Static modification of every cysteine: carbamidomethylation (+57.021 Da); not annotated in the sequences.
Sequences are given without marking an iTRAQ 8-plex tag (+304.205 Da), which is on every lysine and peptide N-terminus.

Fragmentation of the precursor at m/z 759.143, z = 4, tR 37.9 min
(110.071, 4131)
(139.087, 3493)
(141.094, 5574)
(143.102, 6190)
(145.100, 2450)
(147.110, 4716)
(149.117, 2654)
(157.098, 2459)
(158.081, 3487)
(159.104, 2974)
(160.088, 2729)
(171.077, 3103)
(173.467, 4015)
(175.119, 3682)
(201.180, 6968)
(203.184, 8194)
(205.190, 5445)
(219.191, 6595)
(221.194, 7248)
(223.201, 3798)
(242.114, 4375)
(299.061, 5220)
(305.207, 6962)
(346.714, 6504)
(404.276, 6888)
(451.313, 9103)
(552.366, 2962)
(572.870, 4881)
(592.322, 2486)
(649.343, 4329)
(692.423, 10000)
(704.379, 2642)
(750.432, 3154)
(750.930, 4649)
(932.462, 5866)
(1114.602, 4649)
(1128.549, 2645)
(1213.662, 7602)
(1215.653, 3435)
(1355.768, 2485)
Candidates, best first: {"GETGP[Oxidation]P[Oxidation]GPVGSQGLP[Oxidation]GAVGTDGTP[Oxidation]GAK": "35%", "something unlisted": "65%"}
Precursor neutral mass: 3032.543 Da
Peak labels:
242.114  int(P[Oxidation]GA)
346.714  y_4^2
451.313  y_1
592.322  b_3
649.343  b_4
692.423  y_4
932.462  b_7

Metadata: The biological material was derived from Sus scrofa domesticus. Conditions of this sample: run type: fraction series; strain: Duroc x Landrace x Large White crossbred; material: longissimus dorsi skeletal muscle; multiplexed diets: control (1.31% lysine), lysine deficiency (0.83% lysine), lysine rescue, pooled reference; fraction: 10. Proteolytic enzyme: trypsin. Fragmentation was carried out by HCD, with Orbitrap Fusion as the instrument.